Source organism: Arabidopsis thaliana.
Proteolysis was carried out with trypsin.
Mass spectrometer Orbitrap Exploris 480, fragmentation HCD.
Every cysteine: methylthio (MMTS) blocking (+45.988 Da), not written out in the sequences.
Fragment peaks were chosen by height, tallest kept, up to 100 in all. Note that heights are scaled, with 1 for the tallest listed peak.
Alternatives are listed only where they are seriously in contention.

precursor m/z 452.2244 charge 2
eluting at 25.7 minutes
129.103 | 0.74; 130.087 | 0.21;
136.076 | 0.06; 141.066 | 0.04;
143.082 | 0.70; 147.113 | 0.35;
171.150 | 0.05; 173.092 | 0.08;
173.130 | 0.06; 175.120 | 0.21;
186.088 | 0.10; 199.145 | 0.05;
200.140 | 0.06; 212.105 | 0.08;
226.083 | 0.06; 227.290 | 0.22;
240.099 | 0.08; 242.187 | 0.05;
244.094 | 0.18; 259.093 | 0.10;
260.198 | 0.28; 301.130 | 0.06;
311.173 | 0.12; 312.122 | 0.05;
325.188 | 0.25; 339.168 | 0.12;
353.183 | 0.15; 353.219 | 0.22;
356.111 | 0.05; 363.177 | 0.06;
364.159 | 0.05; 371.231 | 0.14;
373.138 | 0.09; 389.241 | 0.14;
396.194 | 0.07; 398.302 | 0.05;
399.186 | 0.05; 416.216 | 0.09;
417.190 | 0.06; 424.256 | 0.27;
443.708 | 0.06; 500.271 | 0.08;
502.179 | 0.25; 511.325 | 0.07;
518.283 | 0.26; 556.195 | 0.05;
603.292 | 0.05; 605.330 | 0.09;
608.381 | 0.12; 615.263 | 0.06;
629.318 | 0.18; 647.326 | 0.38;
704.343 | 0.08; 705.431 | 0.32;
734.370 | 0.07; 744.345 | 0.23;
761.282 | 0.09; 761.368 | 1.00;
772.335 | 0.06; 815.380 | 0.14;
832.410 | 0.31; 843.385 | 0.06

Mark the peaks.
mz,ion
761.368,y(6)
129.103,y(1)-18
143.082,b(2)
647.326,y(5)
147.113,y(1)
832.410,y(7)
260.198,y(2)
518.283,y(4)
502.179,int. NEEE
744.345,y(6)-17
130.087,y(1)-17
244.094,int. NE
629.318,y(5)-18
815.380,y(7)-17
389.241,y(3)
371.231,y(3)-18
186.088,int. AN
259.093,int. EE
373.138,int. NEE
500.271,y(4)-18
240.099,b(3)-17
443.708,p-17^2
226.083,int. NE-18
242.187,y(2)-18

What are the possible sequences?
AANEEELK
Probability: 0.99

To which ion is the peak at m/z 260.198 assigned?
m/z 260.198 is assigned as y(2), that is, the last 2 residues (LK), charge 1+.